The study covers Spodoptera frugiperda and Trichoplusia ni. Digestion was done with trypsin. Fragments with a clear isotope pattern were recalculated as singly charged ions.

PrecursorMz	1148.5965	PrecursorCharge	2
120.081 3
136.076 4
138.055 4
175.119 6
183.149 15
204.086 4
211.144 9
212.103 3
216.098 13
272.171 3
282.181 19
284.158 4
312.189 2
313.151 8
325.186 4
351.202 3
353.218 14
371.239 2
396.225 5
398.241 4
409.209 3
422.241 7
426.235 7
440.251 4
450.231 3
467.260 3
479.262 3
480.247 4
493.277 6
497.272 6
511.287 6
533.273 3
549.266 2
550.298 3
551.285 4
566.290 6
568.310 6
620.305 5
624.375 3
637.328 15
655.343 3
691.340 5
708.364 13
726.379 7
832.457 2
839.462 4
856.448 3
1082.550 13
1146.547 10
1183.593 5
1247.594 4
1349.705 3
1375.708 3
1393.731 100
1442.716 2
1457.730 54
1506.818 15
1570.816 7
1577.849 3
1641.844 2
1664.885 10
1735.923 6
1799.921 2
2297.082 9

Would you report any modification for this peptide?
Yes, record oxidation on M19.

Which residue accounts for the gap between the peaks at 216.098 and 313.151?
The difference is 97.053, which corresponds to proline (P), residue mass 97.053.

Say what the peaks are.
y12-CH4SO 1393.731
y12 1457.730
int PIA 282.181
y13-CH4SO 1506.818
b7-H2O 637.328
int PIAA 353.218
y9-CH4SO 1082.550
b8-H2O 708.364
b2 216.098
y9 1146.547
y15-CH4SO 1664.885
b3 313.151
b4 426.235
y13 1570.816
b8 726.379
b5 497.272
int PIAASA 511.287
y16-CH4SO 1735.923
y1 175.119
b6 568.310
y10-CH4SO 1183.593
int NPIA 396.225
b5-NH3 480.247
a4 398.241
b6-NH3 551.285
int NPI 325.186
b9 839.462
int PIAAS 440.251
y10 1247.594
y14-CH4SO 1577.849
b5-H2O 479.262
b6-H2O 550.298
y7-CH4SO 856.448
b7 655.343
b4-NH3 409.209
y14 1641.844
y3-CH4SO 371.239
y16 1799.921
int PIT 312.189

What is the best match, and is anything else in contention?
TNPIAASALPITPELNEEM(+15.99)IR
Assignment confidence: high